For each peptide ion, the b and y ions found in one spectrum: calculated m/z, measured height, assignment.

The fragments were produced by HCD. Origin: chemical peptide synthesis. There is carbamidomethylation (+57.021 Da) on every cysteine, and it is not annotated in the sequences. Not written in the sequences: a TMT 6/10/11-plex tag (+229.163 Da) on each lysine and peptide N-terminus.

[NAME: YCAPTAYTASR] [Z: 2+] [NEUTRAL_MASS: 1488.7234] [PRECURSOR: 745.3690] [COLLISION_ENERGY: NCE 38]
175.119, int 1.000 y1; 262.151, int 0.160 y2; 333.188, int 0.180 y3; 393.234, int 0.820 b1; 433.722, int 0.020 y8^2; 434.236, int 0.150 y4; 553.264, int 0.700 b2; 597.299, int 0.130 y5
624.301, int 0.570 b3; 668.336, int 0.080 y6; 721.354, int 0.040 b4; 769.384, int 0.050 y7; 822.402, int 0.250 b5; 866.437, int 0.430 y8; 893.439, int 0.410 b6; 937.474, int 0.200 y9
1056.502, int 0.130 b7; 1097.504, int 0.290 y10; 1157.550, int 0.060 b8; 1228.587, int 0.020 b9; 1315.619, int 0.060 b10

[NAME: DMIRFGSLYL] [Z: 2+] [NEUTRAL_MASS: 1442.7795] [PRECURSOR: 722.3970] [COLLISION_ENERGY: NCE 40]
132.102, int 0.114 y1; 295.165, int 0.784 y2; 345.197, int 1.000 b1; 446.749, int 0.034 b5^2; 475.260, int 0.148 b6^2; 476.238, int 0.841 b2; 518.776, int 0.557 b7^2; 575.318, int 0.409 b8^2
589.322, int 0.727 b3; 656.850, int 0.307 b9^2; 699.371, int 0.034 y6; 745.423, int 0.057 b4; 855.472, int 0.148 y7; 949.513, int 0.045 b6; 968.556, int 0.136 y8; 1036.545, int 0.136 b7
1099.597, int 0.682 y9; 1149.629, int 0.068 b8

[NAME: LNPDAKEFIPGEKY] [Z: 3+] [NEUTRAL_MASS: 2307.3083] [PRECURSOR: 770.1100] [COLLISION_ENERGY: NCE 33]
411.732, int 0.070 y5^2; 457.297, int 0.290 b2; 539.339, int 0.120 y2; 549.340, int 0.070 b6^2; 613.861, int 0.270 b7^2; 669.377, int 0.390 b4; 687.395, int 0.570 b8^2; 725.403, int 0.080 y4
740.414, int 0.020 b5; 743.937, int 0.600 b9^2; 784.958, int 0.040 y9^2; 820.477, int 0.550 y10^2; 820.974, int 0.430 b11^2; 822.456, int 1.000 y5; 877.990, int 0.020 y11^2; 885.496, int 0.040 b12^2
926.516, int 0.310 y12^2; 935.540, int 0.090 y6; 1082.608, int 0.060 y7; 1211.651, int 0.050 y8; 1226.714, int 0.020 b7; 1373.783, int 0.030 b8; 1486.867, int 0.050 b9

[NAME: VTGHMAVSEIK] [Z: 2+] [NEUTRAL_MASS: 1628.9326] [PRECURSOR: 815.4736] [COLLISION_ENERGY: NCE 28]
329.239, int 0.440 b1; 376.276, int 1.000 y1; 430.286, int 0.180 b2; 487.308, int 0.290 b3; 489.360, int 0.400 y2; 618.402, int 0.190 y3; 624.367, int 0.410 b4; 705.434, int 0.480 y4
755.407, int 0.480 b5; 804.503, int 0.270 y5; 826.444, int 0.380 b6; 875.540, int 0.460 y6; 925.513, int 0.250 b7; 1006.580, int 0.310 y7; 1141.587, int 0.220 b9; 1143.639, int 0.130 y8
1200.661, int 0.170 y9; 1254.671, int 0.120 b10; 1301.708, int 0.280 y10

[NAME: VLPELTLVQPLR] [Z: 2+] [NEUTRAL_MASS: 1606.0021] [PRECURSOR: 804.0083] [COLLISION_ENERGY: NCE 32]
175.119, int 0.167 y1; 329.239, int 0.833 b1; 385.256, int 0.083 y3; 442.323, int 1.000 b2; 668.418, int 0.083 b4; 939.599, int 0.083 y8; 1094.702, int 0.083 b8; 1165.694, int 0.917 y10
1222.761, int 0.083 b9; 1278.778, int 0.333 y11

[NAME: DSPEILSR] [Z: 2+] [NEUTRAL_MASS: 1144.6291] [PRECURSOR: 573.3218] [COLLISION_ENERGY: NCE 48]
175.119, int 0.590 y1; 262.151, int 0.120 y2; 345.197, int 0.420 b1; 357.711, int 0.010 y6^2; 375.235, int 0.080 y3; 432.229, int 0.470 b2; 488.319, int 0.240 y4; 529.282, int 0.030 b3
617.362, int 0.030 y5; 658.325, int 1.000 b4; 714.414, int 0.100 y6; 771.409, int 0.180 b5; 801.446, int 0.340 y7; 884.493, int 0.020 b6

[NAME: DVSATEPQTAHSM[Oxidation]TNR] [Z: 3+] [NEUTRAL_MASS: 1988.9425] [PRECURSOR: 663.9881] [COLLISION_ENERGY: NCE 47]
175.119, int 0.260 y1; 289.162, int 0.200 y2; 345.197, int 0.740 b1; 381.172, int 0.060 y6^2; 390.210, int 0.140 y3; 444.266, int 0.540 b2; 531.298, int 1.000 b3; 537.245, int 0.030 y4
579.770, int 0.010 y10^2; 602.335, int 0.830 b4; 624.277, int 0.090 y5; 703.382, int 0.560 b5; 761.336, int 0.030 y6; 823.384, int 0.010 y15^2; 832.425, int 0.550 b6; 851.401, int 0.030 b14^2
929.478, int 0.020 b7; 933.421, int 0.030 y8; 1057.536, int 0.010 b8

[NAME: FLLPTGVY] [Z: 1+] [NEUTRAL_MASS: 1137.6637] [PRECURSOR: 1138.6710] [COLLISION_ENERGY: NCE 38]
182.081, int 0.020 y1; 377.239, int 0.880 b1; 490.323, int 1.000 b2; 536.271, int 0.030 y5; 603.407, int 0.370 b3; 801.507, int 0.020 b5; 858.529, int 0.040 b6

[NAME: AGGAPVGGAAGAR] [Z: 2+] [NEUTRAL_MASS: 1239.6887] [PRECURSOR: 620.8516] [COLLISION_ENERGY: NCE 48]
175.119, int 0.590 y1; 246.156, int 0.050 y2; 301.207, int 0.250 b1; 303.178, int 0.100 y3; 358.229, int 0.170 b2; 374.215, int 0.090 y4; 415.250, int 0.490 b3; 445.252, int 0.040 y5
486.287, int 1.000 b4; 502.273, int 0.050 y6; 559.295, int 0.120 y7; 583.340, int 0.070 b5; 658.363, int 0.040 y8; 682.409, int 0.080 b6; 739.430, int 0.070 b7; 755.416, int 0.150 y9
796.451, int 0.180 b8; 826.453, int 0.030 y10; 867.489, int 0.060 b9; 883.474, int 0.030 y11; 938.526, int 0.020 b10; 940.496, int 0.090 y12